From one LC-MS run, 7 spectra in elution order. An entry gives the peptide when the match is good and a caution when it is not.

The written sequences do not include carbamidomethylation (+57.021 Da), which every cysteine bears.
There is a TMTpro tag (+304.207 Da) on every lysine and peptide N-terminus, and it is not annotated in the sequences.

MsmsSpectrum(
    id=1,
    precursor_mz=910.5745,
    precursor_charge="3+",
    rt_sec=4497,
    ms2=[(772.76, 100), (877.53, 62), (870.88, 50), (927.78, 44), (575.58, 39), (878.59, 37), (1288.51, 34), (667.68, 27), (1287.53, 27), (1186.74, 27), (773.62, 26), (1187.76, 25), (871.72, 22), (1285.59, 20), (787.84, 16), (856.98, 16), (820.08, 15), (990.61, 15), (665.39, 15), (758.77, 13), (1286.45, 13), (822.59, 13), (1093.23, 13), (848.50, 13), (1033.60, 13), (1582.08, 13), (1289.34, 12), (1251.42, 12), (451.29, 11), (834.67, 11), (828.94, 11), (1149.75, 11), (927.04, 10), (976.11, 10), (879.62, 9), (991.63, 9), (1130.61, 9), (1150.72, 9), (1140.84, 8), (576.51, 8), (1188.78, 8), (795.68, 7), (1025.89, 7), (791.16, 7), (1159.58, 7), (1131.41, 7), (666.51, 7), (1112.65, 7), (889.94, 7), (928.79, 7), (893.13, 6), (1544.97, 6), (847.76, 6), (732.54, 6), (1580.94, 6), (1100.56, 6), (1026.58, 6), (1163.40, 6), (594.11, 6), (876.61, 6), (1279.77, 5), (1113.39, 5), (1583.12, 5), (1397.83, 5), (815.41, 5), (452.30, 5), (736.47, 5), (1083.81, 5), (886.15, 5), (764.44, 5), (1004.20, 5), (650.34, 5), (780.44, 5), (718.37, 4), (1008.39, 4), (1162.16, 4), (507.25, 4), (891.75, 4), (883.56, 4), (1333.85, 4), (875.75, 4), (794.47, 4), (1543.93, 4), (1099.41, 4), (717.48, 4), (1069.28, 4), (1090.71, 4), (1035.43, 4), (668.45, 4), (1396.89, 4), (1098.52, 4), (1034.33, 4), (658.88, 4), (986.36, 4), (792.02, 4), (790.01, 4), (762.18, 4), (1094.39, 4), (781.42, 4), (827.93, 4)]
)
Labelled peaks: 451.29 = y1, 665.39 = y3, 780.44 = y4, 877.53 = y5, 990.61 = y6, 1186.74 = y8, 594.11 = y8^2, 1396.89 = y10, 1580.94 = y12, 791.16 = y12^2, 507.25 = b2, 717.48 = b4, 1149.75 = b5, 575.58 = b5^2, 1333.85 = b7, 667.68 = b7^2, 1543.93 = b9, 772.76 = b9^2, 870.88 = b11^2, 927.04 = b12^2, 976.11 = b13^2, 1033.60 = b14^2, 1083.81 = b15^2, 666.51 = y3 iso1, 878.59 = y5 iso1, 991.63 = y6 iso1, 1150.72 = b5 iso1, 1187.76 = y8 iso1
Likeliest peptide: TTPLKPSPLPVIPDTIK
Conf.: 99%
Next best: none in contention
Formula: C109[13C]21H220N22[15N]6O33
Theoretical neutral mass: 2728.6924 Da
Species: Homo sapiens

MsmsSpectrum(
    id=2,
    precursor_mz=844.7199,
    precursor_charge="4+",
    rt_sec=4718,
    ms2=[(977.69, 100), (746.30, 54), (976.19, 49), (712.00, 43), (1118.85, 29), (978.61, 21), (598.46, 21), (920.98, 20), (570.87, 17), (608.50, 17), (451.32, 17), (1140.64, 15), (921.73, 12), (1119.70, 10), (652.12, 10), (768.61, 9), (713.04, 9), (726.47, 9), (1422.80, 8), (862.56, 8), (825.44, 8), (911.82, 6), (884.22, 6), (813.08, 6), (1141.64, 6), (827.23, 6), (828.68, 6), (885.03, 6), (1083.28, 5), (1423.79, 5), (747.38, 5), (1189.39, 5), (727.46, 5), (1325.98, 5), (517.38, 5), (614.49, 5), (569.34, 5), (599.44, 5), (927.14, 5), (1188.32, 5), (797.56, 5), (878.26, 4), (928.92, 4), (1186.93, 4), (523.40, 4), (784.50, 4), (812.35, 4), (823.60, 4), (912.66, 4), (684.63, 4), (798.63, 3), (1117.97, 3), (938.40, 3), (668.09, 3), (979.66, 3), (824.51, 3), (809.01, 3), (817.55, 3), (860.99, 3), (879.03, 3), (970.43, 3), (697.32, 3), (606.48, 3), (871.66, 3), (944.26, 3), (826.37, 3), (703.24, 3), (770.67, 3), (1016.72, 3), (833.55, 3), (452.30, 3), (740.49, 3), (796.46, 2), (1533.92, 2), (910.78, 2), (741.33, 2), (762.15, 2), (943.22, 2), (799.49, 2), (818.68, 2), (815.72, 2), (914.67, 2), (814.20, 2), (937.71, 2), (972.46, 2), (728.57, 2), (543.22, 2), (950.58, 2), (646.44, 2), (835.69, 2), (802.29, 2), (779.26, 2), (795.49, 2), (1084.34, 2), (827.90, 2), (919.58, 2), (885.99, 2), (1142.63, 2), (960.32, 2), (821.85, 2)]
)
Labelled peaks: 451.32 = y1, 598.46 = y2, 726.47 = y3, 797.56 = y4, 1140.64 = y7, 570.87 = y7^2, 1422.80 = y10, 712.00 = y10^2, 768.61 = y11^2, 871.66 = b11^2, 920.98 = b12^2, 977.69 = b13^2, 1083.28 = b15^2, 1118.85 = b16^2, 862.56 = b11-H2O^2, 452.30 = y1 iso1, 599.44 = y2 iso1, 727.46 = y3 iso1, 1141.64 = y7 iso1, 1423.79 = y10 iso1
Likeliest peptide: KQPAGNYSLSSVLPNAPDMAQFK
Conf.: 99%
Next best: none in contention
Formula: C133[13C]21H246N32[15N]6O43S
Theoretical neutral mass: 3374.8478 Da
Species: Homo sapiens

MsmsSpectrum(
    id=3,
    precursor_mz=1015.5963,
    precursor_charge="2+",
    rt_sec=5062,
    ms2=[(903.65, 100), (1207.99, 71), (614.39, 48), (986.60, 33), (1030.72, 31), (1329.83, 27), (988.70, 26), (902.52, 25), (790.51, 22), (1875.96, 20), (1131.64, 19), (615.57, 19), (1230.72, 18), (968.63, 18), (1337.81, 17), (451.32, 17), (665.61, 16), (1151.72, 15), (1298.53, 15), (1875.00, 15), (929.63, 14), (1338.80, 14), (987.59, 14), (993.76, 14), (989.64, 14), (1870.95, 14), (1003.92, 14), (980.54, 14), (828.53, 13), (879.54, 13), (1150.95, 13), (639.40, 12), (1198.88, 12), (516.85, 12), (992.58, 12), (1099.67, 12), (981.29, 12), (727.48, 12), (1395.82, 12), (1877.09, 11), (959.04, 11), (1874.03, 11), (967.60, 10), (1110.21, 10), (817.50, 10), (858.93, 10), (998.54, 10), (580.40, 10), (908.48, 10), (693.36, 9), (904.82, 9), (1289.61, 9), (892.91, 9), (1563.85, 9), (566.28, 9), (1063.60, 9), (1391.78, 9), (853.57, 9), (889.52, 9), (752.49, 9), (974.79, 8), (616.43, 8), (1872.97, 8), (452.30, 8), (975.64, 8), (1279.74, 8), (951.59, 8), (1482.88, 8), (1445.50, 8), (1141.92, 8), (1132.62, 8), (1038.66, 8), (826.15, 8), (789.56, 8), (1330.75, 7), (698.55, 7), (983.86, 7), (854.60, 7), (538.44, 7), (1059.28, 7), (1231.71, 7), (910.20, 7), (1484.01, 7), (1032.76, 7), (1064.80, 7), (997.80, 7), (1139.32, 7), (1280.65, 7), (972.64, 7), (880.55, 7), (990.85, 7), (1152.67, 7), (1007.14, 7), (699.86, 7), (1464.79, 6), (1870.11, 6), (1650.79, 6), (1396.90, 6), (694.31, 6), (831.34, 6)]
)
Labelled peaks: 451.32 = y1, 538.44 = y2, 639.40 = y3, 752.49 = y4, 853.57 = y5, 967.60 = y6, 1038.66 = y7, 1151.72 = y8, 1337.81 = y10, 580.40 = b2, 693.36 = b3, 879.54 = b5, 992.58 = b6, 1063.60 = b7, 1391.78 = b10, 665.61 = a3, 1464.79 = a11, 880.55 = b5 iso1, 1152.67 = y8 iso1, 1338.80 = y10 iso1
Likeliest peptide: FQIGELANTLTSK
Conf.: 90%
Next best: none in contention
Formula: C79[13C]14H154N18[15N]4O27
Theoretical neutral mass: 2029.1705 Da
Species: Homo sapiens

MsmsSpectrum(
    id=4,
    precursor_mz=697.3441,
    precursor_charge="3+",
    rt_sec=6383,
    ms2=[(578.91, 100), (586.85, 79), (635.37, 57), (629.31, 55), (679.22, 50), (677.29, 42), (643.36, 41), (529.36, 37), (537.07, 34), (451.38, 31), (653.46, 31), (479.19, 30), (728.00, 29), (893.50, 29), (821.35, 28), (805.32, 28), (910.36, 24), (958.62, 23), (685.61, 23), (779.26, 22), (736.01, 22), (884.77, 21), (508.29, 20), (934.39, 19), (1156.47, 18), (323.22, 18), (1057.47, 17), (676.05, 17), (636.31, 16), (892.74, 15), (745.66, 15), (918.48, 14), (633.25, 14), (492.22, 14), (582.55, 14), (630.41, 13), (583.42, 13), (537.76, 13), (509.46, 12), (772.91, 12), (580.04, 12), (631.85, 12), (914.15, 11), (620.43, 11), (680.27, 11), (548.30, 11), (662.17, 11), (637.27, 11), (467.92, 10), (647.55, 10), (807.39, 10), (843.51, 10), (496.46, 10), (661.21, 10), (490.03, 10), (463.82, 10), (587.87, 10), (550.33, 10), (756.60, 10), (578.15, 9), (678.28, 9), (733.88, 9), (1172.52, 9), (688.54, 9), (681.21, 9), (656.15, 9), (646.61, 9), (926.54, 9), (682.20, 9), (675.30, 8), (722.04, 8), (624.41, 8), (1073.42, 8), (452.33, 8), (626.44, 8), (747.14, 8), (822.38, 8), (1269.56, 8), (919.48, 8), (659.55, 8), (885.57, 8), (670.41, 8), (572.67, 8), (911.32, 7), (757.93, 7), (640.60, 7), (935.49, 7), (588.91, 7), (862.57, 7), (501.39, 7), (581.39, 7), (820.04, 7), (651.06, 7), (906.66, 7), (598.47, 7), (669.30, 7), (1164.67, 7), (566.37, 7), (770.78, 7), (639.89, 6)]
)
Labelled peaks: 492.22 = y3, 677.29 = y5, 805.32 = y6, 918.48 = y7, 1164.67 = y9, 722.04 = y11^2, 926.54 = b5, 1073.42 = b6, 1172.52 = b7, 586.85 = b7^2, 643.36 = b8^2, 736.01 = b10^2, 958.62 = b13^2, 620.43 = y4 or a3, 779.26 = b4 or y12^2, 678.28 = y5 iso1, 919.48 = y7 iso1
Likeliest peptide: IDDMM[+15.9949]FVLQGQWMR
Conf.: 55%
Next best: IDDMMFVLQGQWM[+15.9949]R (confidence 25%); IDDM[+15.9949]MFVLQGQWMR (confidence 10%)
Species: Homo sapiens

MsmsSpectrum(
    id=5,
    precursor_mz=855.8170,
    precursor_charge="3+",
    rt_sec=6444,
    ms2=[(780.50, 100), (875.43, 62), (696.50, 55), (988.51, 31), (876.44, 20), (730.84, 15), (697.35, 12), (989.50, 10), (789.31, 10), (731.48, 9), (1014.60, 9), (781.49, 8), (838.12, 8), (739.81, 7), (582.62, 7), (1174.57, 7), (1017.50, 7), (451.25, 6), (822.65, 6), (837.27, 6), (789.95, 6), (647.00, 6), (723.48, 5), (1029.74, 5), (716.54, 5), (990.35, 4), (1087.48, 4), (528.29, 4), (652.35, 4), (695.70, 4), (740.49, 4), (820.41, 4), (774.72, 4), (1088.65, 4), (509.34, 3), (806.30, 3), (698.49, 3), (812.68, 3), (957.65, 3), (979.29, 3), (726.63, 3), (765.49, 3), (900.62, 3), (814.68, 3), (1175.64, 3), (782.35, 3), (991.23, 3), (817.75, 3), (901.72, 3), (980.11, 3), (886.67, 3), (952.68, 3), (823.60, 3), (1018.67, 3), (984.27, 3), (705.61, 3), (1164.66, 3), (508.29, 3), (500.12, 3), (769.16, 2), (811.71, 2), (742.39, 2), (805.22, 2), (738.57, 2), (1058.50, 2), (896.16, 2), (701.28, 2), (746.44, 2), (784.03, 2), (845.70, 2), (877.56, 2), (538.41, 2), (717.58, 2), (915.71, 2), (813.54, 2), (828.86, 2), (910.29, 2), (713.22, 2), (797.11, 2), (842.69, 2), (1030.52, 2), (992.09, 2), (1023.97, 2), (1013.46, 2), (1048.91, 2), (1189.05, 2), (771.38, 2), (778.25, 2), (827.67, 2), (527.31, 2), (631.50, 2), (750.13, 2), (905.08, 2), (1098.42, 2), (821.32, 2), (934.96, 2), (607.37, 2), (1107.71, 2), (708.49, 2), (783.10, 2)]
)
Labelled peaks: 451.25 = y3, 508.29 = y4, 875.43 = y8, 988.51 = y9, 1174.57 = y11, 1017.50 = b7, 1164.66 = b8, 696.50 = b10^2, 789.31 = b12^2, 730.84 = b11-H2O^2, 780.50 = b12-H2O^2, 876.44 = y8 iso1, 989.50 = y9 iso1, 1018.67 = b7 iso1, 1175.64 = y11 iso1
Likeliest peptide: QALVDSVFQVSVLPGNVGYLR
Conf.: 99%
Next best: none in contention
Formula: C111[13C]7H190N28[15N]2O33
Theoretical neutral mass: 2564.4287 Da
Species: Homo sapiens

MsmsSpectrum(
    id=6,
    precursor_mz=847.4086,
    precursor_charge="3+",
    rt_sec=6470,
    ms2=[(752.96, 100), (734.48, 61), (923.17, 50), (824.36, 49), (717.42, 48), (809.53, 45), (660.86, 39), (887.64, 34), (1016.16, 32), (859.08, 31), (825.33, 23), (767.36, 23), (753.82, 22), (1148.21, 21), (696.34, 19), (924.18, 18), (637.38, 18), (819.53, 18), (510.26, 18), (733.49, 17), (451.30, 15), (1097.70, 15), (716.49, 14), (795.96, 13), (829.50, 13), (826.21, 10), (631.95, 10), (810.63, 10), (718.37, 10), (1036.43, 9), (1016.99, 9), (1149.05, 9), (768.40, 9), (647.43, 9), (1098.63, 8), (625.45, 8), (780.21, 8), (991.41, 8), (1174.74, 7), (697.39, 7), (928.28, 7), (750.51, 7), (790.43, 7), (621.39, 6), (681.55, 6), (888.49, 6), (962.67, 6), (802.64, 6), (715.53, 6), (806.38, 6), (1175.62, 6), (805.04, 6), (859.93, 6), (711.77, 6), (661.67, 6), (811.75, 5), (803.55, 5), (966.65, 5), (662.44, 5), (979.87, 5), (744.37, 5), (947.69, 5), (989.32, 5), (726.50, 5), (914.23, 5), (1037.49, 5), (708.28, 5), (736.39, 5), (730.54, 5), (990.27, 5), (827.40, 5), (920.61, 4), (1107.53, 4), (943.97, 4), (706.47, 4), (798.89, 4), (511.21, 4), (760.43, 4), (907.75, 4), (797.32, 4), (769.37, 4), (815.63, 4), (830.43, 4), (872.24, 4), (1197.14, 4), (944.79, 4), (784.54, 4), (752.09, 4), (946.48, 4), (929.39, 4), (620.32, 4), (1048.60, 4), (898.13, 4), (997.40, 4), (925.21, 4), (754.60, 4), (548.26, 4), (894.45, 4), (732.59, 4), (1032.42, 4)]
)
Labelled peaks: 510.26 = y4, 696.34 = y5, 767.36 = y6, 824.36 = y7, 1036.43 = y9, 1107.53 = y10, 989.32 = b5, 660.86 = b8^2, 717.42 = b9^2, 752.96 = b10^2, 809.53 = b11^2, 859.08 = b12^2, 887.64 = b13^2, 923.17 = b14^2, 1016.16 = b15^2, 1097.70 = b16^2, 1148.21 = b17^2, 806.38 = y7-H2O, 637.38 = y12-H2O^2, 511.21 = y4 iso1, 697.39 = y5 iso1, 768.40 = y6 iso1, 825.33 = y7 iso1, 1037.49 = y9 iso1
Likeliest peptide: SCNCYMEALALVGAWYTAR
Conf.: 99%
Next best: none in contention
Formula: C105[13C]7H171N27[15N]2O32S3
Theoretical neutral mass: 2539.1983 Da
Species: Homo sapiens

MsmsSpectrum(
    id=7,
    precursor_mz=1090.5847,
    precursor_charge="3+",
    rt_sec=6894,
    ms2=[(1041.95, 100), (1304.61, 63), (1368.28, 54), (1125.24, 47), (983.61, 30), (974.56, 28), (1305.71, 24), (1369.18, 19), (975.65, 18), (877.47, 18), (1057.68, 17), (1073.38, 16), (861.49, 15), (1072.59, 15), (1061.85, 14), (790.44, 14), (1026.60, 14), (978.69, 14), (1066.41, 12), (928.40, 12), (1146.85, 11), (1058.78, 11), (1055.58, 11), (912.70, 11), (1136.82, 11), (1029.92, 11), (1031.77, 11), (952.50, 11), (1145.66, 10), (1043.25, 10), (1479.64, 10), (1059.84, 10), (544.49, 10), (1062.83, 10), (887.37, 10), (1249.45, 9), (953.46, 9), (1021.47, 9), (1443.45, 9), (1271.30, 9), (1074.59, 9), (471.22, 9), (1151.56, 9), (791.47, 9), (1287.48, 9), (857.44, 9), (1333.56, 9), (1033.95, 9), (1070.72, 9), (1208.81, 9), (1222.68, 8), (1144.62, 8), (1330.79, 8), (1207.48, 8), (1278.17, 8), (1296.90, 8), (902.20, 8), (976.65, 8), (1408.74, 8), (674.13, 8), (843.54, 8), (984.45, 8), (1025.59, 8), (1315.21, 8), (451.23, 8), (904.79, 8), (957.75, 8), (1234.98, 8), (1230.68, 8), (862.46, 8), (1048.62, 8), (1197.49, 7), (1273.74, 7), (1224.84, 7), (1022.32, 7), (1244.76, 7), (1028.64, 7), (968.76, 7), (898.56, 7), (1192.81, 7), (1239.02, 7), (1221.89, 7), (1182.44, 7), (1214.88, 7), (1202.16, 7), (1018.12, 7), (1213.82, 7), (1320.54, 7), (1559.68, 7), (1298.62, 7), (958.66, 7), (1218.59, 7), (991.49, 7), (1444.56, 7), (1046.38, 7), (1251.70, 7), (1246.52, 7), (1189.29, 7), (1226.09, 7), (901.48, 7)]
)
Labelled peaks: 471.22 = y4, 1218.59 = y11, 1333.56 = y12, 1559.68 = y14, 983.61 = y18^2, 790.44 = b5, 861.49 = b6, 974.56 = b7, 1144.62 = b9, 1304.61 = b10, 912.70 = b15^2, 1026.60 = b17^2, 843.54 = b6-H2O, 791.47 = b5 iso1, 862.46 = b6 iso1, 975.65 = b7 iso1, 1305.71 = b10 iso1
Likeliest peptide: LSTAIALIGCPPLVLLDEPTTGM[+15.9949]DPQAR
Conf.: 90%
Next best: none in contention
Formula: C137[13C]7H242N34[15N]2O45S2
Theoretical neutral mass: 3268.7372 Da
Species: Homo sapiens

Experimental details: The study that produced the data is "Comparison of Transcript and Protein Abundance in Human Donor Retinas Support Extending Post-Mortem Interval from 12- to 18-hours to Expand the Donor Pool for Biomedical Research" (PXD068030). This sample is of Homo sapiens origin. The sample: material: retina (macular punch inferior to fovea); mixed in multiplex: post-mortem interval 12 h and 18 h, 7 donors; fraction: high pH fraction 34% acetonitrile. Digestion protease: trypsin. Run on Orbitrap Eclipse, fragmented with CID. Fragment tolerance: 0.5 m/z.